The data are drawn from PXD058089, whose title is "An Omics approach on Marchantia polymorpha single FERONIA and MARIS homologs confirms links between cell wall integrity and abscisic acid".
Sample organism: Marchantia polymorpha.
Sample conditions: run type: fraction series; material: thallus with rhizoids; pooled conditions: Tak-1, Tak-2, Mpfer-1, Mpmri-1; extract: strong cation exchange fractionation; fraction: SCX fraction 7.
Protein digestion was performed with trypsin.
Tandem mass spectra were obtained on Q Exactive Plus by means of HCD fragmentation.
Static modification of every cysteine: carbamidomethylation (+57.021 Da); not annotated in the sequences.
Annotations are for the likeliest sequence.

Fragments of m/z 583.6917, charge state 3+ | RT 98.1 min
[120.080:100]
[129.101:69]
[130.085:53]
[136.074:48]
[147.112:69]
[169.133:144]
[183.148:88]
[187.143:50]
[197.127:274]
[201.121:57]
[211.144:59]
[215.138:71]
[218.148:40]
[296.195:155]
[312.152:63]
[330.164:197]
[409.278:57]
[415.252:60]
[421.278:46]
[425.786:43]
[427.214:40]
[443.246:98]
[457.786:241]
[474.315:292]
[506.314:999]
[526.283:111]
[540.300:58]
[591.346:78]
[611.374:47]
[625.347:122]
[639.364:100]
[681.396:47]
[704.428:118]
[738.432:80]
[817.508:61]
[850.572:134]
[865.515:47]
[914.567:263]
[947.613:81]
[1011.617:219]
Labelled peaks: 129.101 y1-H2O, 130.085 y1-NH3, 147.112 y1, 183.148 int LP-CO, 187.143 a2, 197.127 b2-H2O, 201.121 y2-NH3, 211.144 int LP, 215.138 b2, 218.148 y2, 296.195 int PVV, 312.152 b3-H2O, 330.164 b3, 409.278 int LPVV, 415.252 a4, 421.278 int PPII, 425.786 y8-CH4SO^2+, 427.214 int TDLP, 443.246 b4, 457.786 y8^2+, 474.315 y9-CH4SO^2+, 506.314 y9^2+, 540.300 b5, 591.346 y5, 611.374 a6, 639.364 b6, 681.396 int PPIIIM(+15.99), 704.428 y6, 738.432 b7, 817.508 y7, 850.572 y8-CH4SO, 914.567 y8, 947.613 y9-CH4SO, 1011.617 y9
Peptide candidates:
1. ITDLPVVPPIIIM(+15.99)LAK, 99%
Formula: C83H145N17O21S; Mass error: +0.6 ppm; Matched intensity: 89%; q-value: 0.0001; Protein: 4-coumarate--CoA ligase (AXG93_1513s1030, A0A176W9L3); Residues: 289-304; Neutral mass: 1748.053 Da; Order taken from the database: I1-T2, I12-L14